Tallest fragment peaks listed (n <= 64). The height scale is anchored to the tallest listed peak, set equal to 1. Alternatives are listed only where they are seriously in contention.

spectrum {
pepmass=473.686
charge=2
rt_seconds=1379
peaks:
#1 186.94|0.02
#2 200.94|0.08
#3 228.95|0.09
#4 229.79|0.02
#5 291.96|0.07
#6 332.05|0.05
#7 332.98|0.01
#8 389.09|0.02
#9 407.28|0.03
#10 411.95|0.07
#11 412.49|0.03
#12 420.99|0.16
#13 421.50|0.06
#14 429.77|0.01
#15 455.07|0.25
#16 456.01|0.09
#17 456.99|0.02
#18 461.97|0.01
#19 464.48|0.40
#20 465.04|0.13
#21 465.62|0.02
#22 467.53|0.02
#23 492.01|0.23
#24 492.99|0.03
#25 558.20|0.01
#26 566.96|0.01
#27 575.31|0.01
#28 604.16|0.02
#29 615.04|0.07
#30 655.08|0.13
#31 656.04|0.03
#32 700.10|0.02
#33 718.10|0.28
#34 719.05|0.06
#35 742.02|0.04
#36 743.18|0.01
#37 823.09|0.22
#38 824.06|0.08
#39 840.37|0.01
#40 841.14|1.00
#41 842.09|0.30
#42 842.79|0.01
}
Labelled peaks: y3 291.96; y4 455.07; y6 615.04; y7 718.10; b2 228.95; b3 332.05; b5 492.01; b6 655.08; b7 742.02; b8 841.14; b8-H2O 823.09; a2 200.94; p-H2O 2+ 464.48; y4 13C 456.01; b5 13C 492.99; b6 13C 656.04; y7 13C 719.05; b7 13C 743.18; b8-H2O 13C 824.06; b8 13C 842.09
Likeliest peptide: DLCGCYSVS
Confidence: 99%
PTMs: none; Molecular formula: C38H59N9O15S2; Explained intensity: 83%; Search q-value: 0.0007; Precursor neutral mass: 945.357 Da; Peptide ends: one end was not made by the enzyme; Order taken from the database: D1-L2, G4-C5

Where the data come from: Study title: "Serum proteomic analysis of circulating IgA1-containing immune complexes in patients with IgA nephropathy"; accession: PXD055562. The sample was sourced from Homo sapiens. The study asks which serum proteins travel with IgA1 in circulating immune complexes in IgA nephropathy. Serum IgA1 from patients and healthy controls was purified and separated by size exclusion chromatography into three molecular forms: immune complexes, polymeric IgA1 and monomeric IgA1. Each form was proteolytically digested and its proteome profiled by LC-MS. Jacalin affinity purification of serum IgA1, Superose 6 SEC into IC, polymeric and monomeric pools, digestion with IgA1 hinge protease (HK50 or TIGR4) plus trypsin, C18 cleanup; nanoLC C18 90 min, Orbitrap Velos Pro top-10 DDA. Digestion protease: trypsin. For these measurements the instrument was LTQ Orbitrap Velos. Fragments were measured at unit resolution, so match them within 0.5 m/z.